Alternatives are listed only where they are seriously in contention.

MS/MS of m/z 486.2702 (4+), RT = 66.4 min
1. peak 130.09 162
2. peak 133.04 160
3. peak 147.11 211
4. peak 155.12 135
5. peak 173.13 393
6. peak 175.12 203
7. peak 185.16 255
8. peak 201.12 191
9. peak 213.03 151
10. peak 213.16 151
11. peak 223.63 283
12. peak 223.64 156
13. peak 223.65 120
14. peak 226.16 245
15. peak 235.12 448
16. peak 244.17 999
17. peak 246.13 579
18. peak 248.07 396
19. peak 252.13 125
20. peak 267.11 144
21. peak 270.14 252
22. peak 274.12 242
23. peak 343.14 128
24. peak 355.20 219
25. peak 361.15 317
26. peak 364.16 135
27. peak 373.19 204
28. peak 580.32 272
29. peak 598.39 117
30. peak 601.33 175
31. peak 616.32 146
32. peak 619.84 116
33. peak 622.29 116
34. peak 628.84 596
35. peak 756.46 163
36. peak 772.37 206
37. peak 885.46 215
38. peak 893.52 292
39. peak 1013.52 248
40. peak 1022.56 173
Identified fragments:
147.11  y_1 +K
244.17  y_2 +P
598.39  y_5 +LLQ
756.46  y_7 +SA
893.52  y_8 +H
1022.56  y_9 +E
580.32  y_10^2 +H
628.84  y_11^2 +P
201.12  b_2 +LS
361.15  b_3 +C[+57.0215]
130.09  y_1-NH3
226.16  y_2-H2O
355.20  y_3-NH3
619.84  y_11-H2O^2
343.14  b_3-H2O
173.13  a_2
185.16  internal LV-CO
213.16  internal LV
235.12  internal PH
246.13  internal C[+57.0215]L-CO
248.07  internal SC[+57.0215]
267.11  internal HE
274.12  internal C[+57.0215]L
364.16  internal PHE
373.19  internal C[+57.0215]LV
133.04  immonium C(cam)
Proposed peptides:
1) LSC[+57.0215]LVLPHEHSALLQPK, 99%
Mods: carbamidomethylation on C3
Calculated monoisotopic mass: 1941.0506 Da
Mass error: +0.6 ppm
Explained intensity: 74%
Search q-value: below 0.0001
Protein match: acyl-CoA hydrolase (KK1_019031, A0A151TBQ2)
Neutral mass: 1941.052 Da
Residues the ladder does not order: L1-S2, L4-L6, S11-A12, L13-Q15

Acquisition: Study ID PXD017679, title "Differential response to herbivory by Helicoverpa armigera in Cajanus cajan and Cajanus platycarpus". Taxon: Cajanus cajan. Conditions of this sample: material: leaf. Digestion protease: trypsin. Source instrument: Q Exactive HF.